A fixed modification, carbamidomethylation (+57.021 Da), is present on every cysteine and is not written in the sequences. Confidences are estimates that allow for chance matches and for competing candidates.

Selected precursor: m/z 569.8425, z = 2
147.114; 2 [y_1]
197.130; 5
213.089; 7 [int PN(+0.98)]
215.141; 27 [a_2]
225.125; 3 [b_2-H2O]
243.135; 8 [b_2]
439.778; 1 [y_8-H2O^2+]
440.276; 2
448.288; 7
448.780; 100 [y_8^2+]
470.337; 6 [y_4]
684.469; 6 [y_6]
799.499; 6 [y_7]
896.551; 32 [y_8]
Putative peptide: EIPN(+0.98)LTPLIK (very high)
Monoisotopic mass: 1137.6645 Da | Error: +5.2 ppm | Explained intensity: 93% | Bonds covered: 5 of 9 | Protein match: Leucine-rich repeat-containing protein 4C (LRRC4C, Q9HCJ2) | Order taken from the database: E1-I2, L5-T6, P7-I9

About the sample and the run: Taxonomy: Homo sapiens. Proteins were subjected to digestion with trypsin. Which fragmentation method? HCD.